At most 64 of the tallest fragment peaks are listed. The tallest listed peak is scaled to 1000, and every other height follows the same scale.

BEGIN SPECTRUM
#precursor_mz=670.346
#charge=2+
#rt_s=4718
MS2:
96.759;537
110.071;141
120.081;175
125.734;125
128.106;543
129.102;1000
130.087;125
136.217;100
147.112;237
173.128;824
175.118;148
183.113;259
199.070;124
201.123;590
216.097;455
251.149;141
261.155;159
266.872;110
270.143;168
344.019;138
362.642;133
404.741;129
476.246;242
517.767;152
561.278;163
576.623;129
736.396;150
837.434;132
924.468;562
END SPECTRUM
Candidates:
1. VTSQSTFINTNK, probability 99%
Share of listed intensity explained: 67%
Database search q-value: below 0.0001
Protein match: protein-tyrosine-phosphatase (TRIADDRAFT_64201, B3S630)
Position in protein: 1908-1919
Residues whose order the peaks leave open: V1-T2, S3-Q4, S5-T6, F7-I8, N9-T10
Peak identities:
  120.081 Imm-F
  129.102 y1-18
  130.087 y1-17
  147.112 y1
  173.128 a2
  183.113 b2-18
  201.123 b2
  216.097 internal-SQ
  261.155 y2
  270.143 b3-18
  476.246 y4
  517.767 y9-18^2
  561.278 y10-18^2
  736.396 y6
  924.468 y8

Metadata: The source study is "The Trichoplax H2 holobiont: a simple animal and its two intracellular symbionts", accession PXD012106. The analysed material came from Trichoplax sp. H2. Sample conditions: material: whole animals. The proteins had been digested by trypsin. Spectra were recorded on Q Exactive using HCD fragmentation.